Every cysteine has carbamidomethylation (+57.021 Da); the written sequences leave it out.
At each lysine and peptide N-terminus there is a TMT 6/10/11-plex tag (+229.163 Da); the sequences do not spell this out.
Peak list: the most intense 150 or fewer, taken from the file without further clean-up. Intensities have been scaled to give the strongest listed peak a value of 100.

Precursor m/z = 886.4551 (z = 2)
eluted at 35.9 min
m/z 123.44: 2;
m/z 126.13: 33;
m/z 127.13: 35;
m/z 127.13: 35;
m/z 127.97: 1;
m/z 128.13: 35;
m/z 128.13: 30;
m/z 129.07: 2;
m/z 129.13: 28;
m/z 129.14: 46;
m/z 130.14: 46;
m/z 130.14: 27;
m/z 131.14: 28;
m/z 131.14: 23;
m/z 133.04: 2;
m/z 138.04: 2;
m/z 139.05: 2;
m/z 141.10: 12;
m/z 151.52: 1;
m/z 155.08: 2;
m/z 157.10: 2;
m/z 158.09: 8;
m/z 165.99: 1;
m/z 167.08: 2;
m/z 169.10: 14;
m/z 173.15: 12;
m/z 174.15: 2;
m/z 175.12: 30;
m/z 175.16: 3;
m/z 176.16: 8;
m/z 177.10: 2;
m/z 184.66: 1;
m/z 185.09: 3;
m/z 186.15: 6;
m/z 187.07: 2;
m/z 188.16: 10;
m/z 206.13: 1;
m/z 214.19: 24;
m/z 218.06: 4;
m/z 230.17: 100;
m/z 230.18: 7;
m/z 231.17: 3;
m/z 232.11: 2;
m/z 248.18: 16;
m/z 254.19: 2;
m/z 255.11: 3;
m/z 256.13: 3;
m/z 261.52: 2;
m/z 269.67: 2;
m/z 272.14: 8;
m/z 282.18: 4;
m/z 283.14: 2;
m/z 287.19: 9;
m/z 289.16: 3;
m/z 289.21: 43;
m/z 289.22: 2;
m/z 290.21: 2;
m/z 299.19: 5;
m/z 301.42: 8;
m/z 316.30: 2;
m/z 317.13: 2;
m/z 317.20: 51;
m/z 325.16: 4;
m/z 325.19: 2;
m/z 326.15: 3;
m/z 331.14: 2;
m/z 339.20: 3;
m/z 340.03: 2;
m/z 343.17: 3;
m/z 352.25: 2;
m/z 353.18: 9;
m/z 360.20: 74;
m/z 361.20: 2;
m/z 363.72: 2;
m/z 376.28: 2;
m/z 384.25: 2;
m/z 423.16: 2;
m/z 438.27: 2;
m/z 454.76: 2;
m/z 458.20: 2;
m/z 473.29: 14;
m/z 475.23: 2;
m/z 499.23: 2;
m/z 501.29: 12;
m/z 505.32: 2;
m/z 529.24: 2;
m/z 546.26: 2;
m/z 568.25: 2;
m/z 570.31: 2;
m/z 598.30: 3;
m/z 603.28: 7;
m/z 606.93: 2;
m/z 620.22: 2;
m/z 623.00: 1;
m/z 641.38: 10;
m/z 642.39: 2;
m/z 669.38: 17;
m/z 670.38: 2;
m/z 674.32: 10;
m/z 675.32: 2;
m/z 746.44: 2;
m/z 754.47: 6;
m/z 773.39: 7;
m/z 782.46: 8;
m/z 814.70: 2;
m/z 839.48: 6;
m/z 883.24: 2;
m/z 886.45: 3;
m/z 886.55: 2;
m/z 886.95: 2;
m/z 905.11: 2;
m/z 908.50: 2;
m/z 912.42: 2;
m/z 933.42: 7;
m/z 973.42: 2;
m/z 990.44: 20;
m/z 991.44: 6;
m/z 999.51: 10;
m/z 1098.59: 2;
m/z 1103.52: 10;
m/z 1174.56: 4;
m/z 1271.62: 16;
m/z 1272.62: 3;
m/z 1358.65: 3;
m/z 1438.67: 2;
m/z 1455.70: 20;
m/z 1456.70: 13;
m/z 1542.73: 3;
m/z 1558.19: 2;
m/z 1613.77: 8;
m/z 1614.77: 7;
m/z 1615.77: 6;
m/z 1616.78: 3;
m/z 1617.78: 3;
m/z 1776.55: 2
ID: SPSPAIGCVAGADANR (confident, 99%)
Mass error: +4.0 ppm
Backbone bonds with an ion: 15 of 15
Observed mass: 1770.896 Da
Order not shown by the fragments: none
Peaks accounted for: [(126.13, "tag reporter"), (127.13, "tag reporter"), (127.13, "tag reporter"), (128.13, "tag reporter"), (128.13, "tag reporter"), (129.07, "internal AG"), (129.13, "tag reporter"), (129.14, "tag reporter"), (130.14, "tag reporter"), (130.14, "tag reporter"), (131.14, "tag reporter"), (131.14, "tag reporter"), (133.04, "imm C(cam)"), (141.10, "internal PA-CO"), (157.10, "internal PS-CO"), (158.09, "y1-NH3"), (167.08, "internal PS-H2O"), (169.10, "internal PA"), (175.12, "y1"), (185.09, "internal PS"), (187.07, "internal AD"), (218.06, "internal GC"), (230.17, "intact tag"), (231.17, "intact tag M+1"), (256.13, "internal SPA"), (272.14, "y2-NH3"), (282.18, "internal PAI"), (289.16, "y2"), (289.21, "a1"), (290.21, "a1 M+1"), (317.13, "internal GCV"), (317.20, "b1"), (331.14, "internal IGC"), (339.20, "internal PAIG"), (343.17, "y3-NH3"), (353.18, "internal PSPA"), (360.20, "y3"), (361.20, "y3 M+1"), (458.20, "y4-NH3"), (473.29, "a3"), (475.23, "y4"), (499.23, "internal PAIGC"), (501.29, "b3"), (529.24, "y5-NH3"), (546.26, "y5"), (598.30, "internal PAIGCV"), (603.28, "y6"), (641.38, "a5"), (642.39, "a5 M+1"), (669.38, "b5"), (670.38, "b5 M+1"), (674.32, "y7"), (675.32, "y7 M+1"), (754.47, "a6"), (773.39, "y8"), (782.46, "b6"), (839.48, "b7"), (886.45, "prec^2"), (886.95, "prec^2 M+1"), (933.42, "y9"), (973.42, "y10-NH3"), (990.44, "y10"), (991.44, "y10 M+1"), (999.51, "b8"), (1098.59, "b9"), (1103.52, "y11"), (1174.56, "y12"), (1271.62, "y13"), (1272.62, "y13 M+1"), (1358.65, "y14"), (1438.67, "y15-NH3"), (1455.70, "y15"), (1456.70, "y15 M+1")]

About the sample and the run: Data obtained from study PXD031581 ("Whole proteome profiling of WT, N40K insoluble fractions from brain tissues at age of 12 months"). Species: Mus musculus. Conditions of this sample: run type: fraction series; material: hippocampus; time: 12 months of age; extract: RIPA-insoluble fraction (8 M urea, 2% SDS); tmt mix: wild type and N40K transgenic; fraction: 35. The digestion used trypsin. The mass spectrometer used was Q Exactive HF, with HCD as the fragmentation method.